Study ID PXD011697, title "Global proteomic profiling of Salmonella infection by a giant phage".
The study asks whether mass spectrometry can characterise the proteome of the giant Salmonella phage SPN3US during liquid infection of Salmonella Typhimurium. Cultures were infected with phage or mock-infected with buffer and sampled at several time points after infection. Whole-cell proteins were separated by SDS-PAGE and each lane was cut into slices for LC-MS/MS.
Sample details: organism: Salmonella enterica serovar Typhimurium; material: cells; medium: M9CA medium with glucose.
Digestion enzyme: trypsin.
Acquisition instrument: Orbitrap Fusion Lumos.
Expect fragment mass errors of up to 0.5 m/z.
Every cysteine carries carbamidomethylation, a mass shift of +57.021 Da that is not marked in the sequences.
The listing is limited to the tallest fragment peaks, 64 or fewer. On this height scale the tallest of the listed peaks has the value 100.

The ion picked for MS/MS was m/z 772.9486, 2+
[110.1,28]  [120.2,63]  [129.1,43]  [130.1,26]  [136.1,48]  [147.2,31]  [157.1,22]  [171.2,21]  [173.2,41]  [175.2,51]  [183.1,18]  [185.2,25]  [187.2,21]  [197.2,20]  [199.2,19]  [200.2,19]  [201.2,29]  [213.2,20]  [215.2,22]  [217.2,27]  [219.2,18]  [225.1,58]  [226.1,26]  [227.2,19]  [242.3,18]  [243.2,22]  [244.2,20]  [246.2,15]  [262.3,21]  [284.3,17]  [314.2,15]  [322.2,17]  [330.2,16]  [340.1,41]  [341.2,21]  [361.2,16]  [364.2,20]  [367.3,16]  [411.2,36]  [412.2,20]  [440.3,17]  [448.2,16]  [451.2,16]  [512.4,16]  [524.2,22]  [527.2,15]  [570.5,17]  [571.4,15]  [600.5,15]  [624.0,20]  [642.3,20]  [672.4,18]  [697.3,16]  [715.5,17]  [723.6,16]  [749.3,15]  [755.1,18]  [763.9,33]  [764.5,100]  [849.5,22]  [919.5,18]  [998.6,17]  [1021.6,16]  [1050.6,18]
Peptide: RFGGEAVLAGSIIVR
Conf.: probable, 90%
Other contenders: none
Molecular formula: C69H117N21O19; Monoisotopic mass: 1543.8835 Da; Bonds covered: 4 of 14; Measured neutral mass: 1543.883 Da
Peak labels: {"immonium F": 120.2, "a1": 129.1, "y1-18": 157.1, "y1": 175.2, "b3": 361.2, "y7": 715.5, "precursor-18^2": 763.9, "y10": 998.6}